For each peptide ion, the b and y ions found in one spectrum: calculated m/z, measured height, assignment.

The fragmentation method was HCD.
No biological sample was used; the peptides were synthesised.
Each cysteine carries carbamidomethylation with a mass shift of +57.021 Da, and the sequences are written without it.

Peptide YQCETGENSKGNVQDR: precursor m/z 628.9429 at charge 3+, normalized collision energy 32
175.119 16 y1+
290.146 4 y2+
292.129 39 b2+
408.720 4 y7++
418.204 11 y3+
452.160 5 b3+
452.236 4 y8++
509.257 7 y9++
517.273 6 y4+
573.779 4 y10++
581.202 1 b4+
602.289 23 y11++
631.316 6 y5+
652.813 42 y12++
688.337 46 y6+
717.334 25 y13++
734.312 2 b13++
797.350 100 y14++
798.341 32 b14++
816.432 11 y7+
861.379 4 y15++
903.464 10 y8+
1017.507 10 y9+
1146.550 3 y10+
1203.571 6 y11+
1304.619 6 y12+

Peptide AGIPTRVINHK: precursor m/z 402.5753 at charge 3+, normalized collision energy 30
129.066 7 b2+
147.113 15 y1+
242.150 3 b3+
284.172 7 y2+
398.215 3 y3+
434.262 5 y7++
482.788 100 y8++
539.330 4 y9++
567.841 15 y10++
610.367 1 y5+
867.516 1 y7+
964.569 5 y8+

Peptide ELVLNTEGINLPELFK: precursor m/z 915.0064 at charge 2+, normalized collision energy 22
147.113 10 y1+
243.134 28 b2+
294.181 20 y2+
342.202 61 b3+
407.265 7 y3+
455.286 20 b4+
569.329 12 b5+
630.845 3 y11++
633.361 100 y5+
670.377 14 b6+
687.867 4 y12++
744.409 33 y13++
746.445 19 y6+
793.943 23 y14++
799.420 12 b7+
856.441 7 b8+
860.488 56 y7+
969.525 14 b9+
973.572 12 y8+
1030.593 77 y9+
1083.568 9 b10+
1159.636 50 y10+
1196.652 35 b11+
1260.683 55 y11+
1374.726 79 y12+
1487.810 44 y13+
1535.832 3 b14+
1682.900 4 b15+

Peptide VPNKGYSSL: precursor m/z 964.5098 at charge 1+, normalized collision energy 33
197.128 24 b2+
311.171 22 b3+
439.266 61 b4+
496.288 53 b5+
654.346 69 y6+
659.351 63 b6+
746.383 30 b7+
768.389 29 y7+
833.415 22 b8+
865.441 100 y8+

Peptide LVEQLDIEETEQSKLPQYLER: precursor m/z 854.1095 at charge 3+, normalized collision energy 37
175.119 18 y1+
213.160 34 b2+
304.162 4 y2+
342.202 12 b3+
403.214 3 y6++
417.246 6 y3+
470.261 6 b4+
580.309 7 y4+
695.870 1 y11++
708.367 5 y5+
746.394 5 y12++
805.420 100 y6+
810.915 4 y13++
875.436 5 y14++
918.504 29 y7+
931.978 3 y15++
989.492 3 y16++
1046.034 5 y17++
1046.599 13 y8+
1133.631 24 y9+
1174.584 2 y19++
1261.690 11 y10+
1390.733 9 y11+
1491.780 8 y12+
1620.823 5 y13+
1749.865 4 y14+

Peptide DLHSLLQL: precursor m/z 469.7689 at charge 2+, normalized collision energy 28
132.102 63 y1+
229.118 2 b2+
260.160 15 y2+
283.650 2 b5++
340.192 14 b6++
366.177 20 b3+
373.245 1 y3+
404.222 7 b7++
453.209 28 b4+
566.293 90 b5+
679.377 100 b6+
710.420 1 y6+
807.436 30 b7+

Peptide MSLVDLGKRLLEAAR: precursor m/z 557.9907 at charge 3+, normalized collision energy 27
175.119 1 y1+
219.080 15 b2+
317.193 3 y3+
332.164 8 b3+
414.756 2 y7++
431.232 3 b4+
446.236 1 y4+
478.804 2 y8++
500.784 1 b9++
507.314 11 y9++
559.320 1 y5+
563.856 23 y10++
621.370 53 y11++
670.904 59 y12++
672.404 1 y6+
678.389 1 b12++
727.446 63 y13++
770.962 100 y14++

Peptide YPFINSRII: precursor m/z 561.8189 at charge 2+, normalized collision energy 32
132.102 2 y1+
245.186 1 y2+
261.123 22 b2+
401.287 2 y3+
408.192 10 b3+
431.761 1 y7++
439.730 3 b7++
480.287 66 y8++
488.319 11 y4+
496.272 1 b8++
521.276 2 b4+
602.362 66 y5+
715.446 79 y6+
862.515 100 y7+
878.452 1 b7+
959.567 29 y8+

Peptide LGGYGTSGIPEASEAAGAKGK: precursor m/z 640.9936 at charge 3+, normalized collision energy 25
147.113 3 y1+
171.113 24 b2+
204.134 5 y2+
228.134 24 b3+
301.685 2 y7++
332.229 3 y3+
366.206 2 y8++
391.198 11 b4+
403.266 1 y4+
409.722 5 y9++
445.241 5 y10++
448.219 3 b5+
460.288 13 y5+
531.325 11 y6+
549.267 8 b6+
558.288 96 y12++
602.362 13 y7+
614.830 3 y13++
636.299 6 b7+
643.341 23 y14++
686.857 31 y15++
693.320 8 b8+
731.405 5 y8+
737.381 25 y16++
765.892 100 y17++
806.404 15 b9+
818.437 11 y9+
847.423 20 y18++
875.934 36 y19++
889.474 6 y10+
904.445 62 y20++
1018.516 2 y11+
1032.500 2 b11+
1103.537 2 b12+
1115.569 45 y12+
1190.569 1 b13+

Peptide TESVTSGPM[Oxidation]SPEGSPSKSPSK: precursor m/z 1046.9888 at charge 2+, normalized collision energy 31
147.113 5 y1+
231.098 33 b2+
234.145 5 y2+
318.130 38 b3+
331.198 100 y3+
417.198 7 b4+
418.230 67 y4+
518.246 15 b5+
546.325 12 y5+
605.278 4 b6+
716.343 20 y14++
730.409 79 y7+
744.854 41 y15++
788.370 42 y16++
817.441 17 y8+
838.893 67 y17++
874.463 35 y9+
888.428 6 y18++
931.944 50 y19++
993.419 12 b10+
996.465 4 y20++
1100.558 85 y11+
1187.590 33 y12+
1431.678 30 y14+
1488.700 30 y15+
1575.732 13 y16+

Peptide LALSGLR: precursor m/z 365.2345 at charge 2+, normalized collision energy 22
175.119 3 y1+
185.128 47 b2+
273.174 10 y5++
288.203 1 y2+
298.213 4 b3+
308.692 1 y6++
345.224 12 y3+
385.245 1 b4+
432.257 47 y4+
545.341 100 y5+
616.378 43 y6+

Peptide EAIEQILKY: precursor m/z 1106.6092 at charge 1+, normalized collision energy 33
201.087 21 b2+
310.176 29 y2+
314.171 42 b3+
423.260 14 y3+
443.214 32 b4+
536.344 12 y4+
571.272 100 b5+
664.403 9 y5+
684.356 68 b6+
793.445 9 y6+
797.440 13 b7+
906.529 3 y7+
925.535 3 b8+

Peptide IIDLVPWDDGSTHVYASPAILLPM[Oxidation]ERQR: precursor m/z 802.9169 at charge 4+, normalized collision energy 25
175.119 1 y1+
227.175 5 b2+
230.143 1 y3++
342.202 17 b3+
416.708 1 y6++
455.286 12 b4+
459.279 1 y3+
529.792 1 y8++
554.355 7 b5+
670.379 1 y11++
714.709 1 y19+++
749.414 1 y13++
753.051 1 y20+++
791.394 1 y21+++
830.946 3 y14++
853.420 3 y22+++
856.420 1 b15++
885.771 100 y23+++
918.794 8 y24+++
949.009 2 y16++
956.488 1 y25+++
994.831 4 y26+++
999.533 1 y17++
1032.526 1 y27+++
1043.049 1 y18++
1071.560 2 y19++
1129.073 1 y20++
1186.587 2 y21++
1279.626 1 y22++
1328.153 3 y23++

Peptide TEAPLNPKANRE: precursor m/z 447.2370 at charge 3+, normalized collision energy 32
148.060 1 y1+
231.098 50 b2+
302.135 4 b3+
304.162 1 y2+
309.172 3 y5++
357.698 18 y6++
414.720 23 y7++
418.204 4 y3+
471.262 9 y8++
489.242 22 y4+
512.271 1 b5+
519.788 84 y9++
555.307 74 y10++
617.337 9 y5+
619.828 7 y11++
714.389 100 y6+
828.432 35 y7+
941.516 15 y8+
1038.569 4 y9+